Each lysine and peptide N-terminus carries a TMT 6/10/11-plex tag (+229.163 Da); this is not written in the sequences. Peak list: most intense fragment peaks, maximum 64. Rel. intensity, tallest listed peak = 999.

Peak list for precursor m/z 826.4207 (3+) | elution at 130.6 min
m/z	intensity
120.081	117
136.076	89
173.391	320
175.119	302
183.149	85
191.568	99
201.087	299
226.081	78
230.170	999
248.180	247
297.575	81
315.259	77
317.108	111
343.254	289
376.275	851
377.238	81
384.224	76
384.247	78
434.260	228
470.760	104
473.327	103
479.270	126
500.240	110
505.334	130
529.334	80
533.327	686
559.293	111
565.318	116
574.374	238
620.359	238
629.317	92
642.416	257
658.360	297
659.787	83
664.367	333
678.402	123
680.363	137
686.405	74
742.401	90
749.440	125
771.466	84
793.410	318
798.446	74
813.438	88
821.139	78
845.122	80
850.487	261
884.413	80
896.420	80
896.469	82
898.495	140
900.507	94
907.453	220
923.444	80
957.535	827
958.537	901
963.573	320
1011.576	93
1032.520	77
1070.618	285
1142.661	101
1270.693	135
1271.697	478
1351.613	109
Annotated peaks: 175.119 is y1 | 629.317 is y5 | 742.401 is y6 | 813.438 is y7 | 377.238 is b1 | 434.260 is b2 | 533.327 is b3 | 664.367 is b4 | 793.410 is b5 | 907.453 is b6 | 1351.613 is b10 | 565.318 is y5-CH4SO | 678.402 is y6-CH4SO | 749.440 is y7-CH4SO | 850.487 is y8-CH4SO | 896.469 is y8-H2O | 963.573 is y9-CH4SO | 505.334 is a3 | 317.108 is int. SND | 120.081 is imm. F | 230.170 is whole tag
Match: FGVMENQSNDVLTAIIHGM(+15.99)R
Confidence in the match: 0.98
Mods: oxidation on M19
Chemical formula: C103[13C]4H174N29[15N]O33S2
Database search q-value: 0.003
Protein: Importin subunit beta (Fs(2)Ket, O18388)
Residues: 169-188
Taxon: Drosophila melanogaster
Residues whose order the peaks leave open: Q7-D10, V11-T13, I16-M19

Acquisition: Sample species: Drosophila melanogaster. Experimental condition: run type: fraction series; strain: w1118; material: thorax (skeletal muscle), male; mixed conditions: age 1 week and 8 weeks; fraction: 9. The proteins underwent trypsin digestion. These are HCD spectra acquired on Orbitrap Fusion.